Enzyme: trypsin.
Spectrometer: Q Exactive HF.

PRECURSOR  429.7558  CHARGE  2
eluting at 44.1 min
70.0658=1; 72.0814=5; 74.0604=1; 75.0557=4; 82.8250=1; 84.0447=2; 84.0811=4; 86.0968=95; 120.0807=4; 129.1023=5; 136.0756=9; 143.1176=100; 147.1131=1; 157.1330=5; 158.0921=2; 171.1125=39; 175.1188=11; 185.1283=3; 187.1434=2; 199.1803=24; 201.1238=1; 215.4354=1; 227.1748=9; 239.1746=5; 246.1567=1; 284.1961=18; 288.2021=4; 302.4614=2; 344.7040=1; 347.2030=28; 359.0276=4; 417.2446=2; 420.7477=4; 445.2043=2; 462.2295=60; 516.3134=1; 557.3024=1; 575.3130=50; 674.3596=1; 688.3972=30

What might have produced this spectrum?
1) GILLDTAR: 0.99

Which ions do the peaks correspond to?
y1 = 175.1188 | y2 = 246.1567 | y3 = 347.2030 | y4 = 462.2295 | y5 = 575.3130 | y6 = 688.3972 | y6(2+) = 344.7040 | b2 = 171.1125 | b3 = 284.1961 | y1-17 = 158.0921 | y4-17 = 445.2043 | y5-18 = 557.3024 | a2 = 143.1176 | precursor-18(2+) = 420.7477 | int(IL-28) = 199.1803 | int(IL) = 227.1748 | immonium T = 74.0604 | immonium L/I = 86.0968

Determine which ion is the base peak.
Peak at m/z 143.1176, assigned a2: the first 2 residues (GI), charge 1+, minus CO.